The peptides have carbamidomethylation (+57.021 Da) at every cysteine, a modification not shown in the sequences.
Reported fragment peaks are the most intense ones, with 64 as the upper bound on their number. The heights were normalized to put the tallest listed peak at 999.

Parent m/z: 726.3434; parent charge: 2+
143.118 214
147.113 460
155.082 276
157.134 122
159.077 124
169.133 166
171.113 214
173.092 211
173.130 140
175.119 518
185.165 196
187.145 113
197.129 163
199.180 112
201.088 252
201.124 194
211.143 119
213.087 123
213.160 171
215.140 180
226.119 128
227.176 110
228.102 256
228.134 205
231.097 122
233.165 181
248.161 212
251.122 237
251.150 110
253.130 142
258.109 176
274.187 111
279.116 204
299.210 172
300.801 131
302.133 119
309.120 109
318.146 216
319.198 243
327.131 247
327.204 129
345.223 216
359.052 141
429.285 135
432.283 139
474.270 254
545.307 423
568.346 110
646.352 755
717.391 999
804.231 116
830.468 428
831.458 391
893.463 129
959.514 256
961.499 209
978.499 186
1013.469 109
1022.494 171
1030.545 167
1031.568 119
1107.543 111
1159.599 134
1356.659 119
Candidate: ESQEFDHFLATK
Probability: 80%
Neutral mass: 1450.672 Da
Peak annotations:
147.11  y1 +K
248.16  y2 +T
319.20  y3 +A
432.28  y4 +L
978.50  y8
1107.54  y9 +E
327.13  b3-18

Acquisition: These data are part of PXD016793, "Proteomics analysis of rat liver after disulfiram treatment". The analysed material came from Rattus norvegicus. Conditions of this sample: strain: Sprague-Dawley; material: liver; treatment: disulfiram; dose: 100 mg/kg body weight; medium: standard diet; time: 12 weeks. The digestion used trypsin. Instrument: Q Exactive, HCD.